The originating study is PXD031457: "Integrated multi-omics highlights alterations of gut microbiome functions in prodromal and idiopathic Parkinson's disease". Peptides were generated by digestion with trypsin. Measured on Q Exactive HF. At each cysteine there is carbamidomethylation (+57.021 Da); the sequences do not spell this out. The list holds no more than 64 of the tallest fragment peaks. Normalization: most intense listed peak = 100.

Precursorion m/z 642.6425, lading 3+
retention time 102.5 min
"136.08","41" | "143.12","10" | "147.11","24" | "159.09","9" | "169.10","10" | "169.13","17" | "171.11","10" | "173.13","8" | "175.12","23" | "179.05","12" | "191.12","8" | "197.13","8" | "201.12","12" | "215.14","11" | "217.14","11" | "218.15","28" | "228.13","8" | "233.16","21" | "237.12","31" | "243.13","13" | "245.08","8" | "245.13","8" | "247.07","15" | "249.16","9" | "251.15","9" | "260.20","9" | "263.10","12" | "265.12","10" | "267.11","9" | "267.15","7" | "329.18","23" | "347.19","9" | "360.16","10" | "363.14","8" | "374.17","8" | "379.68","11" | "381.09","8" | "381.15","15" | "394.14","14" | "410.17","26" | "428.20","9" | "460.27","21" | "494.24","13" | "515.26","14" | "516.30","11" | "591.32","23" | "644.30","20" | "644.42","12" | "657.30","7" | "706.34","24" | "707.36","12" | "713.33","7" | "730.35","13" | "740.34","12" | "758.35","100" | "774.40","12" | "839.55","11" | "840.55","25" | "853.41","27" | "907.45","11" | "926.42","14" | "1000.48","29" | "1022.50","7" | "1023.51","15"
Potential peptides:
#1 TYIHENPAFFDMLEAK, 0.99
Theoretical neutral mass: 1924.9029 Da | Mass error: +1.4 ppm | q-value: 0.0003 | Neutral mass: 1924.906 Da | Order not shown by the fragments: T1-Y2, I3-H4
Marked peaks:
imm. Y 136.08
y1 147.11
internal-PA 169.10
y2-NH3 201.12
internal-LE-CO 215.14
internal-ML-CO 217.14
y2 218.15
a2 237.12
internal-LE 243.13
internal-ML 245.13
internal-DM 247.07
internal-IH 251.15
internal-FD 263.10
b2 265.12
internal-HE 267.11
y3-H2O 329.18
y3 347.19
internal-DML 360.16
internal-HEN-H2O 363.14
internal-MLE 374.17
b6²⁺ 379.68
internal-HEN 381.15
internal-FDM 394.14
internal-FFD 410.17
b7²⁺ 428.20
y4 460.27
internal-IHEN 494.24
b4 515.26
y5 591.32
b5 644.30
y6 706.34
a6 730.35
b6-H2O 740.34
b6 758.35
y7 853.41
y8 1000.48